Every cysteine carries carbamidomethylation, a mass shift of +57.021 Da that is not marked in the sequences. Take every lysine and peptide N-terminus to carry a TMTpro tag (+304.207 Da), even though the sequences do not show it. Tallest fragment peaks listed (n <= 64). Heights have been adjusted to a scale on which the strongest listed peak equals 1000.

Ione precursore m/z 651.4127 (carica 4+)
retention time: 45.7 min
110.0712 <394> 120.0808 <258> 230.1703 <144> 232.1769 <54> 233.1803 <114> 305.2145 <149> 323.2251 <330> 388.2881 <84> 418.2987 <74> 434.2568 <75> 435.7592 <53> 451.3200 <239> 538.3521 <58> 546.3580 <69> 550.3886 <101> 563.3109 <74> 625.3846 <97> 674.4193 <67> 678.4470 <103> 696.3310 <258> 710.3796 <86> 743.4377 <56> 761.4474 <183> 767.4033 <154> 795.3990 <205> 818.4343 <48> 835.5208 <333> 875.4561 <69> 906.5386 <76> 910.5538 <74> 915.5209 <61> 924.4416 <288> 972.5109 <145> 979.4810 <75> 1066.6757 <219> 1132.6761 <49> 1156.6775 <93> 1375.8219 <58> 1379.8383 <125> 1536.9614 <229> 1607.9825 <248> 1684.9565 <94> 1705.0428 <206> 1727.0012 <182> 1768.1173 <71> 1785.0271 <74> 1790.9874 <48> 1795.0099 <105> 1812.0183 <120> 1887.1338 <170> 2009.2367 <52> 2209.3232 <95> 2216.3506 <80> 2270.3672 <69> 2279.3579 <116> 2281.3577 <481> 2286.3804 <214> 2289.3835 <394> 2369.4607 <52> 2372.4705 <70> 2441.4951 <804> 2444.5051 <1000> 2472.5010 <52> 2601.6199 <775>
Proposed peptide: ESLKPATKPLSSK
P(correct): 0.90
PTMs: only the fixed ones | Formula: C93[13C]28H208N20[15N]8O32 | Calculated monoisotopic mass: 2601.6212 Da | Precursor mass error: +0.2 ppm | Cleavages seen: 6 of 12 | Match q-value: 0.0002 | Protein match: Microtubule-associated protein 1B (Map1b, P15205) | Protein positions: 543-555 | Species: Rattus norvegicus | Observed mass: 2601.622 Da
Peak identities:
ion	m/z
cleaved tag	305.2145
b1	434.2568
y1	451.3200
y2	538.3521
y3	625.3846
y5	835.5208
b4	1066.6757
y9	1536.9614
b8	1768.1173

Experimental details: The sample analysed here came from Rattus norvegicus. Sample details: material: hippocampus; time: aged (70 weeks old at start); tmt mix: ethanol gavage and water gavage rats; fraction: 20. Proteins were subjected to digestion with trypsin. MS used: Q Exactive HF.